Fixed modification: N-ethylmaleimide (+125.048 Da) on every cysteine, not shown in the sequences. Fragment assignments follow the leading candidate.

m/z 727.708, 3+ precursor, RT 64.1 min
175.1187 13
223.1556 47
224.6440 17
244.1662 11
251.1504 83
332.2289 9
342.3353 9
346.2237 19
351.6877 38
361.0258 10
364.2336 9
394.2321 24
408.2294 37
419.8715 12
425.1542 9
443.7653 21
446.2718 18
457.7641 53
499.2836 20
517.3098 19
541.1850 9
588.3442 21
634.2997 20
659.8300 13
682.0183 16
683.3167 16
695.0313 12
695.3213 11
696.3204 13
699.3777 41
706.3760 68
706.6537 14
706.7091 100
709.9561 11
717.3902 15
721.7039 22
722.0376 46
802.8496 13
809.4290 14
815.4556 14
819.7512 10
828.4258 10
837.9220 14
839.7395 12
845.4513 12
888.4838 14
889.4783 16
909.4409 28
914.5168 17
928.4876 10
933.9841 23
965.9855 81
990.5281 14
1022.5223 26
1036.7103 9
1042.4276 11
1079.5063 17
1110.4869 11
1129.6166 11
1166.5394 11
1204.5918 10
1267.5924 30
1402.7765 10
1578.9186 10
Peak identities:
  332.2289 y3 +KGK
  446.2718 y4 +N
  517.3098 y5 +A
  588.3442 y6 +A
  717.3902 y7 +E
  845.4513 y8 +Q
  1079.5063 y10 +SM[Oxidation]
  1166.5394 y11 +S
  1267.5924 y12 +T
  634.2997 y12++
  909.4409 y18++
  965.9855 y19++ +L
  1022.5223 y20++ +L
  682.0183 y20+++
  251.1504 b2 +HL
  364.2336 b3 +L
  351.6877 b7++
  815.4556 b8 +L
  408.2294 b8++
  914.5168 b9 +V
  457.7641 b9++
  699.3777 y7-H2O
  828.4258 y8-NH3
  928.4876 y9-CH4SO
  933.9841 y19-CH4SO++
  990.5281 y20-CH4SO++
  346.2237 b3-H2O
  499.2836 b10-H2O++
  659.8300 b13-H2O++
  223.1556 a2
  706.3760 parent-CH4SO+++
  721.7039 parent-H2O+++
  722.0376 parent-NH3+++
  706.7091 parent-CH4SO+++ isotope
Top candidate: HLLGSHGLVTSSM[Oxidation]QEAANKGK
Conf.: secure, 99%
Elemental formula: C91H153N29O31S; Calculated mass: 2180.1008 Da; Share of listed intensity explained: 73%; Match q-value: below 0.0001; Residues whose order the peaks leave open: G4-G7, S12-M13, K19-K21

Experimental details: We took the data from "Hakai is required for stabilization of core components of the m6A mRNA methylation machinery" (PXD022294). The sample is from Drosophila melanogaster. Recorded for this sample: strain: S2R+; material: cells; genotype: control knockdown (lacZ dsRNA). Cleavage enzyme: trypsin. Tandem mass spectra were obtained on Q Exactive Plus by means of HCD fragmentation.